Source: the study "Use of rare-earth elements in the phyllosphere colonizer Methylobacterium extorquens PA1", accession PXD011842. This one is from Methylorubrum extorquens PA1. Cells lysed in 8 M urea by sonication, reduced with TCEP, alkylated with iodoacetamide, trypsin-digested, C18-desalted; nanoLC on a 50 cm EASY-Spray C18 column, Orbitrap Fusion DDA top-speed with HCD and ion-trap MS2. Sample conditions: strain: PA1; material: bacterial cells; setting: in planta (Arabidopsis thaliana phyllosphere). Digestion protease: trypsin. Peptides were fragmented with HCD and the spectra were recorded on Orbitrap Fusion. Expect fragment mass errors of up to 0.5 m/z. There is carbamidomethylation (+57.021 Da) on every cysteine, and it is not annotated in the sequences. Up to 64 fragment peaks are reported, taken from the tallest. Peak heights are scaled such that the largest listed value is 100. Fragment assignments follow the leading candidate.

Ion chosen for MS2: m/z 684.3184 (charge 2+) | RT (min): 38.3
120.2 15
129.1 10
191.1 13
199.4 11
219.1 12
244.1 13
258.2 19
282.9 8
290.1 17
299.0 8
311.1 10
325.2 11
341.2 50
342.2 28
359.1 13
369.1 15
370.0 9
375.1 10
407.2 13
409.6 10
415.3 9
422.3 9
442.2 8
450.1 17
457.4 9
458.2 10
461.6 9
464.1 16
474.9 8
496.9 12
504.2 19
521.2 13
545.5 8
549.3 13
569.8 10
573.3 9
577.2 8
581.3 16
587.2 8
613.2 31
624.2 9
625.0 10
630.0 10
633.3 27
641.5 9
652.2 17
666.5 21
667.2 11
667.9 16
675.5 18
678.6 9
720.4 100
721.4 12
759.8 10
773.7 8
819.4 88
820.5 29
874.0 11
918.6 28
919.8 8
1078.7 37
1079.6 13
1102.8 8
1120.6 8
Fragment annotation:
290.1 → b3
422.3 → a4
450.1 → b4
504.2 → y4
521.2 → a5
549.3 → b5
613.2 → y10++
633.3 → y5
675.5 → precursor-H2O++
720.4 → y6
721.4 → y6 isotope
819.4 → y7
820.5 → y7 isotope
918.6 → y8
919.8 → y8 isotope
1078.7 → y9
1079.6 → y9 isotope
Assignment: AAM[+15.9949]CVVSEELSR 0.99
Modifications: oxidation on M3; Molecular formula: C54H94N16O21S2; Monoisotopic mass: 1366.6221 Da; Error: +0.1 ppm; Matched intensity: 45%; Observed mass: 1366.622 Da